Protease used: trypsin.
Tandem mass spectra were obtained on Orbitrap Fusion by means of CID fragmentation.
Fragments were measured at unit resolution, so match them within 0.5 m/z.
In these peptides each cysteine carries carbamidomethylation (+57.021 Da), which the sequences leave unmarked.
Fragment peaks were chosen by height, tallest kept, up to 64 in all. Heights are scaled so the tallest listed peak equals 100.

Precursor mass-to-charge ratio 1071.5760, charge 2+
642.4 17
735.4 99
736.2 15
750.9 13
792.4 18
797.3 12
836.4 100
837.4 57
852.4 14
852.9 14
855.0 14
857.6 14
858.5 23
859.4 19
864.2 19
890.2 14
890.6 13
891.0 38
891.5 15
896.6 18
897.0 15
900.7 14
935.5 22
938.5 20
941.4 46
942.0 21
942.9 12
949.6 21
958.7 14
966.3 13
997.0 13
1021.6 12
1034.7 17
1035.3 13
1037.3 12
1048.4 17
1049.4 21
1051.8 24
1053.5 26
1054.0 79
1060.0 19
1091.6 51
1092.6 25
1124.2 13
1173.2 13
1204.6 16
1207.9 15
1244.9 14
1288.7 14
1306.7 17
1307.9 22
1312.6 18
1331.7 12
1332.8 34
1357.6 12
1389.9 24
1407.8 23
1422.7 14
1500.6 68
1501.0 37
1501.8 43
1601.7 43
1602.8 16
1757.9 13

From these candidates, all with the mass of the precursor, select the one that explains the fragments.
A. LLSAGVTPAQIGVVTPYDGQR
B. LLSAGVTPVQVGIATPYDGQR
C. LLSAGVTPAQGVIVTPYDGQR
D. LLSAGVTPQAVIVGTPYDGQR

The answer is LLSAGVTPAQIGVVTPYDGQR, option A. Counting the matched b and y ions gives 18 for A, 11 for B, 16 for C and 13 for D.

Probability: 99%
Peaks accounted for:
642.4 → b7
735.4 → y6
750.9 → y14 2+
792.4 → b9-H2O or y15-H2O 2+
836.4 → y7
837.4 → y7 isotope
935.5 → y8
938.5 → b10
958.7 → y19 2+
1034.7 → y9 or b11-NH3
1051.8 → b11
1091.6 → y10
1092.6 → y10 isotope
1204.6 → y11
1207.9 → b13
1288.7 → b14-H2O
1306.7 → b14
1332.8 → y12
1389.9 → b15-H2O
1407.8 → b15
1500.6 → y14
1601.7 → y15
1602.8 → y15 isotope
1757.9 → y17